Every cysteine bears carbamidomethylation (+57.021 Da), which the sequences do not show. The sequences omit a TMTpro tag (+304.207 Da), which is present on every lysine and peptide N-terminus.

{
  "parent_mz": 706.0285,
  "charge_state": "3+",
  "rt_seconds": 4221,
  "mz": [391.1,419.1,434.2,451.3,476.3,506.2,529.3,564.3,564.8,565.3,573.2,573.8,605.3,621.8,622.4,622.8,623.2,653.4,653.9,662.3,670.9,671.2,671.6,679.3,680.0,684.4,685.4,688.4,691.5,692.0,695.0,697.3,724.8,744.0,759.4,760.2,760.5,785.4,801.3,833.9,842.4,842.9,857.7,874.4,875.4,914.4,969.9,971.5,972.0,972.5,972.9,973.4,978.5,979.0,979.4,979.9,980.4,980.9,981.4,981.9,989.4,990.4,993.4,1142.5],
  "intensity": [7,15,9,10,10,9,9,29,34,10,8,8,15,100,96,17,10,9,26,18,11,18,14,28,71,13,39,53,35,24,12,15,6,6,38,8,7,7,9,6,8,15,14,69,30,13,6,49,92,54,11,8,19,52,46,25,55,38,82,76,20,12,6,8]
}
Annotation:
y6: 684.4
y7: 785.4
y9(2+): 564.8
y10(2+): 621.8
y11(2+): 679.3
b2: 476.3
b5: 759.4
b6: 874.4
b7: 989.4
b13(2+): 857.7
b14(2+): 914.4
b15(2+): 972.0
b3 or b8(2+): 573.2
b5 isotope: 760.2
b6 isotope: 875.4
b7 isotope: 990.4
Potential peptides:
  GNPADDDRWTPALLDR, 99%
Chemical formula: C85[13C]7H143N25[15N]2O30
Precursor error: -1.6 ppm
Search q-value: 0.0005
Protein: Beta-galactosidase (KY5_6360c, A0A291QIJ0)
Protein positions: 381-396
Taxon: Streptomyces formicae
Measured neutral mass: 2115.064 Da
Order taken from the database: G1-N2, P3-D5, R8-W9, P11-L13

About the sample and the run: The sample originates from Streptomyces formicae. Conditions of this sample: material: whole-cell biomass; medium: SFM agar; time: 5 days growth. The sample was digested using trypsin. MS/MS on Orbitrap Eclipse, fragmentation by CID. Fragment tolerance: 0.5 m/z.